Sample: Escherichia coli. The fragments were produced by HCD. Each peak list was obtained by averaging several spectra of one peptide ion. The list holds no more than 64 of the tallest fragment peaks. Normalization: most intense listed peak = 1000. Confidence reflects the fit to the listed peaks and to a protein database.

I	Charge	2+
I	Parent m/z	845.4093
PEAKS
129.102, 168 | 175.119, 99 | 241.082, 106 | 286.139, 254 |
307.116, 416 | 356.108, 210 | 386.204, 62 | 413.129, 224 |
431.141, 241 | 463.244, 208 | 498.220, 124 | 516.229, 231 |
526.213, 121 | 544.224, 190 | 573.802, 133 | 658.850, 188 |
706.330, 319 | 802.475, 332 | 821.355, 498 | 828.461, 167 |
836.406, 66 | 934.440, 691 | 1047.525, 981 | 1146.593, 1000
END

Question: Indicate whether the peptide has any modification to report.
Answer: Yes, it bears carbamidomethylation on C13.

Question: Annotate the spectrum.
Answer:
  175.119 y1 +R
  463.244 y3 +KC[Carbamidomethyl]
  706.330 y5 +QD
  821.355 y6 +D
  934.440 y7 +I
  1047.525 y8 +L
  1146.593 y9 +V
  573.802 y9++
  658.850 y11++ +GI
  431.141 b4
  544.224 b5 +I
  241.082 b2-H2O
  356.108 b3-H2O
  413.129 b4-H2O
  526.213 b5-H2O
  516.229 a5
  836.406 p-H2O++
  286.139 int(DGI)

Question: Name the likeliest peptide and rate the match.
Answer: EEDGIVLIDQDKC[Carbamidomethyl]R
Estimated confidence: high
Could also be: none